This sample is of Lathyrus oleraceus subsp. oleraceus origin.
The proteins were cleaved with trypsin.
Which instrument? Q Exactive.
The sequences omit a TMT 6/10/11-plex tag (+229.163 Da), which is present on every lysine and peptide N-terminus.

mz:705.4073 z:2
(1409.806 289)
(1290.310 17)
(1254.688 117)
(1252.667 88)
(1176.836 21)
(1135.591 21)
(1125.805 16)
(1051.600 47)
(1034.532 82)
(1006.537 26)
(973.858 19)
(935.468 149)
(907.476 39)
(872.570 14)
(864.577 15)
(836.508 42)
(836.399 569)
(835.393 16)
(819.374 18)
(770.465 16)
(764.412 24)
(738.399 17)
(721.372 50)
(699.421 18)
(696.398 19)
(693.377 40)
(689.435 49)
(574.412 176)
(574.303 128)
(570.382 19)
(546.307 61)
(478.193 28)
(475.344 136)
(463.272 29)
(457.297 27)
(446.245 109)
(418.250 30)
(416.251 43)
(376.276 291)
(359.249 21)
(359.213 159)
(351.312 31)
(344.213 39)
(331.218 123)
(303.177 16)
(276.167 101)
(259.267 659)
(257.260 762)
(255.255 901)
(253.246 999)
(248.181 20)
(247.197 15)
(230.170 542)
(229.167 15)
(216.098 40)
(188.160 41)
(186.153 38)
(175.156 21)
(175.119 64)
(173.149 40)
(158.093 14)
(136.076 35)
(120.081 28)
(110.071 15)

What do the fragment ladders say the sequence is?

In neutral form, the 2+ precursor at m/z 705.4073 has a mass of 1408.800 Da.

y ions, from the C-terminus, starting at water plus a proton (19.018):
y1 376.276: +357.258 = K(+229.16)
y2 475.344: +99.068 = V
y3 574.412: +99.068 = V
y4 689.435: +115.023 = D
y5 836.508: +147.073 = F
y7 1051.600: +215.092 = a gap that fits N + T, or Q + S (order open)
Mass difference, last y ion to MH+: 358.21 = E with the terminal +229.16

b ladder (N-terminus first), start = proton (1.007):
b1 359.213: +358.206 = E with the terminal +229.16
b2 446.245: +87.032 = S
b3 574.303: +128.058 = Q
b4 721.372: +147.069 = F
b5 836.399: +115.027 = D
b6 935.468: +99.069 = V
b7 1034.532: +99.064 = V
Gap between the last b ion and the whole peptide (MH+, less water): 357.26 = K(+229.16)

Calculated mass 1408.797 Da; matched peptide ESQFDVVK.

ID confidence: firm, 99%
Annotated peaks:
m/z 376.276: y1
m/z 475.344: y2
m/z 574.412: y3
m/z 689.435: y4
m/z 836.508: y5
m/z 1051.600: y7
m/z 359.213: b1
m/z 446.245: b2
m/z 574.303: b3
m/z 721.372: b4
m/z 836.399: b5
m/z 935.468: b6
m/z 1034.532: b7
m/z 359.249: y1-NH3
m/z 819.374: b5-NH3
m/z 331.218: a1
m/z 418.250: a2
m/z 546.307: a3
m/z 693.377: a4
m/z 907.476: a6
m/z 1006.537: a7
m/z 696.398: p-H2O²⁺
m/z 1409.806: p
m/z 478.193: int. SQFD
m/z 120.081: imm(F)
m/z 230.170: tag ion